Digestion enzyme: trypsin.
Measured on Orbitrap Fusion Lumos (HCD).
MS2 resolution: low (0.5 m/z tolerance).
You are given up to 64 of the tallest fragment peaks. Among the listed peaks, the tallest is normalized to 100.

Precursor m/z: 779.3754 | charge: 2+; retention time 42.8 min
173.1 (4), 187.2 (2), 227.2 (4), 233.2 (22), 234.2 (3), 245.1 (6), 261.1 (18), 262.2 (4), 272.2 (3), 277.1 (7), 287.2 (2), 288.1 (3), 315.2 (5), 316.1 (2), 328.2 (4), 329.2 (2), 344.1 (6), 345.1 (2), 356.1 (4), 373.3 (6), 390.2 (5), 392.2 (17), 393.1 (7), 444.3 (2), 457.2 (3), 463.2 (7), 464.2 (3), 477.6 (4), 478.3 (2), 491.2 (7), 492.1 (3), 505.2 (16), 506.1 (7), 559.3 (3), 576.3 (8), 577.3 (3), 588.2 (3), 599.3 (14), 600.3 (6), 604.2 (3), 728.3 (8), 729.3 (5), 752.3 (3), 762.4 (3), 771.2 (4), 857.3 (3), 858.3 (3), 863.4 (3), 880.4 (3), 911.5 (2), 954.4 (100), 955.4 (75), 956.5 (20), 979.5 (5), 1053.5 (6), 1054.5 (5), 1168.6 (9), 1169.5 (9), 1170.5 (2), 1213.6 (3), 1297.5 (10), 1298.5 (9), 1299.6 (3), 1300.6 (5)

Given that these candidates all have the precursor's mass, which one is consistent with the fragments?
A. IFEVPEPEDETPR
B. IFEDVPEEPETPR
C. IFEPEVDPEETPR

The answer is B. The counts of b and y ions that match are 6 for A, 14 for B and 7 for C.

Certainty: very high, 99%
Ion assignments: 233.2 (a(2)), 261.1 (b(2)), 272.2 (y(2)), 373.3 (y(3)), 390.2 (b(3)), 505.2 (b(4)), 506.1 (b(4) iso1), 576.3 (a(5)), 599.3 (y(5)), 600.3 (y(5) iso1), 604.2 (b(5)), 728.3 (y(6)), 857.3 (y(7)), 954.4 (y(8)), 955.4 (y(8) iso1), 1053.5 (y(9)), 1168.6 (y(10)), 1297.5 (y(11)), 1298.5 (y(11) iso1)